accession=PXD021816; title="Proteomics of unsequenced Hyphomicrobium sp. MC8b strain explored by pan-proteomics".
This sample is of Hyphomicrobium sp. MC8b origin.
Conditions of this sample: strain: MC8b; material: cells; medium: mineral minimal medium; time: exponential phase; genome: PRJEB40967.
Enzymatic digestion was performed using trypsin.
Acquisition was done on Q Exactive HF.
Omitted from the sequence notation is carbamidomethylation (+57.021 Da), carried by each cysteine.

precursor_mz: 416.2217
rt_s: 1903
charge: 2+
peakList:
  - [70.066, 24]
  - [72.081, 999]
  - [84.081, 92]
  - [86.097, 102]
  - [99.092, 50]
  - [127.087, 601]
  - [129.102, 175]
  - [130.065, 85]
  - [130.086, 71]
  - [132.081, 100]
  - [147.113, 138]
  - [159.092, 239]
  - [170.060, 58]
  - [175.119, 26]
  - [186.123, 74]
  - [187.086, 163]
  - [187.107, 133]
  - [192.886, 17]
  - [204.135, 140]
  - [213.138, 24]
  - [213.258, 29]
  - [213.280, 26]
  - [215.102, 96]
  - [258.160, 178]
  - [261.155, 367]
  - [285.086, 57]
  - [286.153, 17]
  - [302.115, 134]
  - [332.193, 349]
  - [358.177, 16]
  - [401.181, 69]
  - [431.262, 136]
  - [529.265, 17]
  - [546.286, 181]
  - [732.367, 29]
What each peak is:
72.081	immonium V
261.155	y3
332.193	y4
159.092	immonium W
546.286	y6
258.160	a2
129.102	y1-H2O
204.135	y2
147.113	y1
431.262	y5
302.115	internal-WD
187.107	y2-NH3
215.102	internal-DV
84.081	immonium K-NH3
186.123	y2-H2O
130.086	y1-NH3
401.181	b3
732.367	y7
529.265	y6-NH3
286.153	b2
358.177	y7-NH3²⁺
Candidates, best first:
- VWDVAGGK, probability 0.99
Formula: C38H58N10O11; Precursor mass error: +0.2 ppm; Matched intensity: 73%; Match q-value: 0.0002; Observed mass: 830.429 Da; Residues whose order the peaks leave open: none